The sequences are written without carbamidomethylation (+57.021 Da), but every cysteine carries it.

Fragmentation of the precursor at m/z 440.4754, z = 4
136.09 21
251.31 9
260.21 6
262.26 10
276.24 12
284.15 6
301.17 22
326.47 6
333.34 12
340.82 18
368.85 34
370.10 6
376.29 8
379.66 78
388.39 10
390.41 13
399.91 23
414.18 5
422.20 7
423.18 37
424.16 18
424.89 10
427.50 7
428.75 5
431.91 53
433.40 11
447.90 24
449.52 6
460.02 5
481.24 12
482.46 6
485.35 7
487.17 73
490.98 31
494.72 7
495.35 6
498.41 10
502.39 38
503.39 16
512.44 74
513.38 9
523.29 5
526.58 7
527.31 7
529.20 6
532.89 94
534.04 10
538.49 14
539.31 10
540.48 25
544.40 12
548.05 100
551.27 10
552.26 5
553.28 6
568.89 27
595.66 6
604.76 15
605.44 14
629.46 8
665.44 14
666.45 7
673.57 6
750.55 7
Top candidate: YHLHEVDEAYNKIK
P(correct): 0.99
Close rivals: none
Backbone bonds with an ion: 12 of 13 | Residues the ladder does not order: I13-K14
Fragment annotation:
ion	m/z
imm. Y	136.09
y2	260.21
b4^2+	276.24
b2	301.17
y5^2+	333.34
b5^2+	340.82
y6^2+	368.85
y3	388.39
b6^2+	390.41
b3	414.18
y7^2+	433.40
b7^2+	447.90
y4-NH3	485.35
y12^3+	487.17
y8^2+	490.98
y4	502.39
y4 13C	503.39
b8^2+	512.44
y13^3+	532.89
y9^2+	540.48
b9^2+	548.05
b4	551.27
y10^2+	604.76
b10^2+	629.46
y5	665.44
y5 13C	666.45
y11^2+	673.57
b12^2+	750.55

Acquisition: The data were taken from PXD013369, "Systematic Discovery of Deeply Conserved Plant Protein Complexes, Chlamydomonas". Source organism: Chlamydomonas reinhardtii. The sample: run type: fraction series; strain: UTEX 2337 (cell wall-less); material: whole cells; extract: nuclear extract (CelLytic PN kit); method: size exclusion fractionation (BioSep-SEC-s4000), Orbitrap Fusion; fraction: 27. Digested with trypsin. The fragment scans are low resolution (about ±0.5 m/z).